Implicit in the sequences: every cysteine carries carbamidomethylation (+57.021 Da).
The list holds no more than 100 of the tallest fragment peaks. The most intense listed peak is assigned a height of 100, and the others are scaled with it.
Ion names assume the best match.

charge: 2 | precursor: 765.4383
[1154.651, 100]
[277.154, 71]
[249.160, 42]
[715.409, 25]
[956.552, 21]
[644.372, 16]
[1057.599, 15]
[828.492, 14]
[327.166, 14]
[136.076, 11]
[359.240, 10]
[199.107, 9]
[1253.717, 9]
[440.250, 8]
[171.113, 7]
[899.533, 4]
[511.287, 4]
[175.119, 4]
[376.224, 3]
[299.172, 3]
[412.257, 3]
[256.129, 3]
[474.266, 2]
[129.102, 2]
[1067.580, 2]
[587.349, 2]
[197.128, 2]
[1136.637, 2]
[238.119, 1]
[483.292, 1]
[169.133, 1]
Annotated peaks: {"136.076": "Imm-Y", "169.133": "internal-VP-28", "171.113": "internal-GI", "175.119": "y1", "197.128": "internal-VP", "199.107": "internal-PT", "238.119": "internal-PTG-18", "249.160": "a2", "256.129": "internal-PTG", "277.154": "b2", "327.166": "internal-PTGA", "359.240": "y3", "376.224": "b3", "440.250": "internal-PTGAI", "474.266": "y4", "511.287": "internal-PTGAIA", "587.349": "y5", "644.372": "y6", "715.409": "y7", "828.492": "y8", "899.533": "y9", "956.552": "y10", "1057.599": "y11", "1136.637": "y12-18", "1154.651": "y12", "1253.717": "y13"}
Candidate: LYVPTGAIAGIDAIR
P(correct): 99%
Mods: none
Error: +0.5 ppm
Intensity explained: 97%
Bonds covered: 12 of 14
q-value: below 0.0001
Organism: Nitrososphaera viennensis
Neutral mass: 1528.862 Da
Order not shown by the fragments: L1-Y2, A13-I14

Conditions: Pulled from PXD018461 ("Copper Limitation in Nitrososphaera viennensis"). This sample is of Nitrososphaera viennensis EN76 origin. Sample conditions: strain: EN76; material: cells; treatment: copper limitation (TETA chelator); time: 13 days; extract: TRIzol protein extract. Protease: trypsin. The instrument was Q Exactive Plus. Processing: isotope clusters collapsed and converted to charge 1; other peaks left as measured.